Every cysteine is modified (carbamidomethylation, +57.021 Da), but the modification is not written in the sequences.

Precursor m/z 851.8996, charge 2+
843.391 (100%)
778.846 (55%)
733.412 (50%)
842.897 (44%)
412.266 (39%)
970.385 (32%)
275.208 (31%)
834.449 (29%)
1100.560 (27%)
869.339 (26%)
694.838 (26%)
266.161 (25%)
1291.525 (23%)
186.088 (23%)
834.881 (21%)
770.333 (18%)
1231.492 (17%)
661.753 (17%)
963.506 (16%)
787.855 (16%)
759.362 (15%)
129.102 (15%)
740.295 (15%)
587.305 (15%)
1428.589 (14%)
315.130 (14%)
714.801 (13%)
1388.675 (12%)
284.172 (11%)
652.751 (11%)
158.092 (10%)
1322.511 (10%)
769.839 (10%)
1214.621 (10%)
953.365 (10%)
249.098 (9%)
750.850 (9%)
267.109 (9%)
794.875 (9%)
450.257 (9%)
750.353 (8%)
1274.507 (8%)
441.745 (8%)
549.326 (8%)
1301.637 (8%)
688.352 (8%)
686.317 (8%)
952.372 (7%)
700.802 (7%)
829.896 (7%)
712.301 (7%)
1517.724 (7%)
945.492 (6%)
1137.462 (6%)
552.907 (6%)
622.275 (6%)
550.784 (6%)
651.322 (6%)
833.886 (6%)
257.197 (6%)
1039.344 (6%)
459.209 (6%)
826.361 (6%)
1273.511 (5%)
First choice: NAESSNHETPSHHKK
Match confidence: confident
Calculated monoisotopic mass: 1701.7819 Da
Error: +1.6 ppm
Share of listed intensity explained: 78%
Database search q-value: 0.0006
Protein match: Ribonuclease J (rnj, A0AAE5NZL3)
Residues: 46-60
Protein's organism: Helicobacter pylori
Neutral mass: 1701.785 Da
Order not fixed by the main ion series: S5-N6, P10-S11
Assigned peaks:
843.391 (100%) = precursor-NH3++
778.846 (55%) = b14++
733.412 (50%) = y6
842.897 (44%) = precursor-H2O++
412.266 (39%) = y3
970.385 (32%) = b9
275.208 (31%) = y2
834.449 (29%) = ?
1100.560 (27%) = y9
869.339 (26%) = b8
694.838 (26%) = y12++
266.161 (25%) = int HK
1291.525 (23%) = b12
186.088 (23%) = b2
834.881 (21%) = ?
770.333 (18%) = b14-NH3++
1231.492 (17%) = ?
661.753 (17%) = ?
963.506 (16%) = y8
787.855 (16%) = ?
759.362 (15%) = y13++
129.102 (15%) = y1-H2O
740.295 (15%) = b7
587.305 (15%) = int PSHHK
1428.589 (14%) = b13
315.130 (14%) = b3
714.801 (13%) = b13++
1388.675 (12%) = y12
284.172 (11%) = ?
652.751 (11%) = ?
158.092 (10%) = a2
1322.511 (10%) = ?
769.839 (10%) = b14-H2O++
1214.621 (10%) = ?
953.365 (10%) = b9-NH3
249.098 (9%) = int HE-H2O
750.850 (9%) = y13-NH3++
267.109 (9%) = int HE
794.875 (9%) = y14++
450.257 (9%) = ?
750.353 (8%) = y13-H2O++
1274.507 (8%) = b12-NH3
441.745 (8%) = ?
549.326 (8%) = y4
1301.637 (8%) = y11
688.352 (8%) = ?
686.317 (8%) = ?
952.372 (7%) = b9-H2O
700.802 (7%) = ?
829.896 (7%) = ?
712.301 (7%) = a7
1517.724 (7%) = ?
945.492 (6%) = y8-H2O
1137.462 (6%) = ?
552.907 (6%) = ?
622.275 (6%) = ?
550.784 (6%) = y9++
651.322 (6%) = y11++
833.886 (6%) = ?
257.197 (6%) = y2-H2O
1039.344 (6%) = ?
459.209 (6%) = int PSHH
826.361 (6%) = ?
1273.511 (5%) = b12-H2O

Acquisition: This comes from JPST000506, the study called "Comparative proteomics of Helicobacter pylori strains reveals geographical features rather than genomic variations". The sample: organism: Helicobacter pylori. Protease for the digest: trypsin.